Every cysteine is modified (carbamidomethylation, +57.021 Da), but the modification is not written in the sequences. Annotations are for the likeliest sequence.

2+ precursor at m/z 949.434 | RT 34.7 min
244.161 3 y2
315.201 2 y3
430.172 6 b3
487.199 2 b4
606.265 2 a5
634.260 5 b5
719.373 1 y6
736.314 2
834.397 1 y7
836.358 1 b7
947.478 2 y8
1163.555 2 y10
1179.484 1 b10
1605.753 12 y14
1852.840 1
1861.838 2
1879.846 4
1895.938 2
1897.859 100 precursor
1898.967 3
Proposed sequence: YEHGFTTDIDQEFAPK (prob. 0.99)
Formula: C86H120N20O29 | Calculated mass: 1896.8530 Da | Bond coverage: 11 of 15 | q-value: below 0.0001 | From protein: ABC transporter-associated protein SufB (sufB, A0A0H3C9H3) | Location: 17-32 | Taxon: Caulobacter vibrioides

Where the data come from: Material from Caulobacter vibrioides NA1000 was analysed. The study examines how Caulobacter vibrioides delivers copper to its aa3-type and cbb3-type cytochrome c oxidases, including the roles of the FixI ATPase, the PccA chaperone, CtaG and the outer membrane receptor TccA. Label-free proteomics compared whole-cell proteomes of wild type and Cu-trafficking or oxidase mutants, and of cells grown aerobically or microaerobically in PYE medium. The sample: strain: NA1000; material: whole cells. Proteins were cut into peptides with trypsin. The experiment used timsTOF Pro as its mass spectrometer.